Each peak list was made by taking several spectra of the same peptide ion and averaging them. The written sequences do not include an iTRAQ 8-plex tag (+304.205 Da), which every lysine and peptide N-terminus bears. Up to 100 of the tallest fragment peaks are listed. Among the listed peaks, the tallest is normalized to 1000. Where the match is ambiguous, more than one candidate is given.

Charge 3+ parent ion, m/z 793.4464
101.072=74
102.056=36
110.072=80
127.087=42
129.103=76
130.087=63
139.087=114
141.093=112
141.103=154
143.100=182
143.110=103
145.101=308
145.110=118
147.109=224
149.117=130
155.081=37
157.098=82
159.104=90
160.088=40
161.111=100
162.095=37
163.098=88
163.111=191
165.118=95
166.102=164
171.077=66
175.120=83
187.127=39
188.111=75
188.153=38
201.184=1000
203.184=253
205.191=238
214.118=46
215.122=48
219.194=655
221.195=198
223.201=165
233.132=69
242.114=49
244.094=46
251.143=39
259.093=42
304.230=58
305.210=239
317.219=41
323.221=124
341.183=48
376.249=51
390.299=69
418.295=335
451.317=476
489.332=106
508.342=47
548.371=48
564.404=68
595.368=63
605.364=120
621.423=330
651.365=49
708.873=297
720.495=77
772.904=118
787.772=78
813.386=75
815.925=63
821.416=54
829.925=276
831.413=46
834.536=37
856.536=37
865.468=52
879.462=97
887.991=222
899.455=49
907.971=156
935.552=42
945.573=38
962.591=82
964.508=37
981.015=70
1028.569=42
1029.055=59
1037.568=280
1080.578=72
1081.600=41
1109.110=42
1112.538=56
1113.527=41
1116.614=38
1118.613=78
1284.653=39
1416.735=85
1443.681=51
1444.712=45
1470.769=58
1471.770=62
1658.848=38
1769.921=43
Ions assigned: 451.32 (y1 +K); 564.40 (y2 +I); 621.42 (y3 +G); 720.50 (y4 +V); 834.54 (y5 +N); 962.59 (y6 +Q); 887.99 (y13^2+); 981.02 (y15^2+ +AD); 418.30 (b1 +L); 489.33 (b2 +A); 651.37 (b9^2+); 1416.74 (b10 +D); 708.87 (b10^2+); 772.90 (b11^2+ +Q); 1658.85 (b12 +N); 829.93 (b12^2+); 879.46 (b13^2+ +V); 907.97 (b14^2+ +G); 964.51 (b15^2+ +I); 945.57 (y6-NH3); 856.54 (b5-NH3); 821.42 (b12-NH3^2+); 899.46 (b14-NH3^2+); 390.30 (a1); 787.77 (precursor-NH3^3+); 101.07 (imm. Q); 102.06 (imm. E); 305.21 (cleaved tag)
Shortlist:
* LADLRGQNEDQNVGIK: 99%
Modifications: only the fixed ones
Backbone bonds with an ion: 10 of 15
Protein's organism: Escherichia coli
Residues the ladder does not order: L4-E9

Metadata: The sample under study is from Escherichia coli. Note that fragmentation was by HCD.